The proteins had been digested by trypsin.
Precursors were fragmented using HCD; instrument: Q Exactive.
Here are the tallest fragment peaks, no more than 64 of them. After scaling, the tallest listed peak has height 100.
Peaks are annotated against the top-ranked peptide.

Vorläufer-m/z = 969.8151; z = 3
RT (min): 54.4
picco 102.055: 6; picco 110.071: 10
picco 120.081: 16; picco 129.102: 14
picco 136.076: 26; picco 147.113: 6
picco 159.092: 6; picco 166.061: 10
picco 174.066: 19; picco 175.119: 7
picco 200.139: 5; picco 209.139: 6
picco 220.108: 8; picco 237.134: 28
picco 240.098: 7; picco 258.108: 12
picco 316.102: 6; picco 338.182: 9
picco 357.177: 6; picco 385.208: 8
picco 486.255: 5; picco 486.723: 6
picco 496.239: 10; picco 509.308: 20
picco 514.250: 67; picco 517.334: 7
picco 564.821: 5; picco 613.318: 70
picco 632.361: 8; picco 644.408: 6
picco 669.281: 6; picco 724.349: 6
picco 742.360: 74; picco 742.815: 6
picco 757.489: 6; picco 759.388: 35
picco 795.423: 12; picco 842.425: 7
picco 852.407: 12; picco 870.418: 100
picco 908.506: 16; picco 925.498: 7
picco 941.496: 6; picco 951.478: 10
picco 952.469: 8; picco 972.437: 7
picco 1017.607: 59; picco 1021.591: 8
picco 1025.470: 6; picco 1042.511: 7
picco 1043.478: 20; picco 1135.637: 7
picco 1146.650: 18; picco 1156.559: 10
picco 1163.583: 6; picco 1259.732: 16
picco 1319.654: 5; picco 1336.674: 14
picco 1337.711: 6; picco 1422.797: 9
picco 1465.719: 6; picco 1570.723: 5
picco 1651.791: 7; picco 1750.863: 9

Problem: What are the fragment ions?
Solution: 147.113 (y(1) +K); 517.334 (y(4) +KLE); 632.361 (y(5) +D); 795.423 (y(6) +Y); 908.506 (y(7) +L); 1021.591 (y(8) +I); 1135.637 (y(9) +N); 1337.711 (y(10) +W[Oxidation]); 237.134 (b(2) +VH); 338.182 (b(3) +T); 972.437 (b(8)); 486.723 (b(8)^2+); 1043.478 (b(9) +A); 1156.559 (b(10) +I); 1570.723 (b(14)); 129.102 (y(1)-H2O); 1025.470 (b(9)-H2O); 209.139 (a(2)); 486.255 (int. DKLE); 102.055 (imm(E)); 110.071 (imm(H)); 136.076 (imm(Y)); 159.092 (imm(W))

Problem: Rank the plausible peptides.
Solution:
#1 VHTVEDYQAIVDAEW[Oxidation]NILYDKLEK: 0.90

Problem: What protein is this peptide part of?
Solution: T-complex protein 1 subunit eta (CCT7, Q99832), residues 257 to 280.